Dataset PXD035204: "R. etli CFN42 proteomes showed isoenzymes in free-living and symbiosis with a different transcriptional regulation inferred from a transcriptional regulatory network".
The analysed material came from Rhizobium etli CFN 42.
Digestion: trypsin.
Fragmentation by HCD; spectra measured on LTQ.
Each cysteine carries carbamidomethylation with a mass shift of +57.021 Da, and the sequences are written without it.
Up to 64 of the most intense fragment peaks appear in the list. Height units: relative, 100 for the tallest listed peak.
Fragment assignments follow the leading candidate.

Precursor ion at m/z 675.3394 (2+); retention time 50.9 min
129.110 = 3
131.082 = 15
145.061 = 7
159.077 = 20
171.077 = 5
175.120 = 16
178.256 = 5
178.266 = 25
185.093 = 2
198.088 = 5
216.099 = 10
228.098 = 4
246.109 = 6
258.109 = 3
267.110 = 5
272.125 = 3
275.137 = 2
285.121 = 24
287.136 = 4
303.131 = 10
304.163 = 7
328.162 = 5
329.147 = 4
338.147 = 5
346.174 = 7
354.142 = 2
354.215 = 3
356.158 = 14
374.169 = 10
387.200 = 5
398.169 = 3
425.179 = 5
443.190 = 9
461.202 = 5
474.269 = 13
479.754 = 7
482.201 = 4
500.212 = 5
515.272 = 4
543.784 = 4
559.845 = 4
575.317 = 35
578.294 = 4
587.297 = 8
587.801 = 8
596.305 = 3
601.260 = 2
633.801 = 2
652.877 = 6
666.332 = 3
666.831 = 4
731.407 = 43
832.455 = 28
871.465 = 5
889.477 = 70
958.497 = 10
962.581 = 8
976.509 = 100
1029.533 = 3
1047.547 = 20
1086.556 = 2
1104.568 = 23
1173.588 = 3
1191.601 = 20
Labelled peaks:
y_1: 175.120
y_2: 304.163
y_4: 474.269
y_5: 575.317
y_7: 731.407
y_8: 832.455
y_9: 889.477
y_10: 976.509
y_11: 1047.547
y_12: 1104.568
y_13: 1191.601
y_13(2+): 596.305
b_2: 159.077
b_3: 246.109
b_4: 303.131
b_5: 374.169
b_6: 461.202
y_2-NH3: 287.136
y_9-H2O: 871.465
y_10-H2O: 958.497
y_10-H2O(2+): 479.754
y_11-H2O: 1029.533
y_11-H2O(2+): 515.272
y_12-H2O: 1086.556
y_12-H2O(2+): 543.784
y_13-H2O: 1173.588
y_13-H2O(2+): 587.297
b_3-H2O: 228.098
b_4-H2O: 285.121
b_5-H2O: 356.158
b_6-H2O: 443.190
b_7-H2O: 500.212
b_8-H2O: 601.260
a_2: 131.082
a_4: 275.137
a_5: 346.174
precursor-H2O(2+): 666.332
precursor-NH3(2+): 666.831
int SG: 145.061
int ASG-H2O: 198.088
int ASG: 216.099
y_13-H2O(2+)+i: 587.801
ID: SASGASGTGVTGLER
ID confidence: 0.99
Close rivals: n/a
Modified residues: none
Formula: C53H92N18O23
Calculated monoisotopic mass: 1348.6583 Da
Error: +4.4 ppm
Explained intensity: 84%
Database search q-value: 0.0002
Taxon: Rhizobium etli
Observed mass: 1348.664 Da
Order taken from the database: S1-A2, G9-V10, G12-L13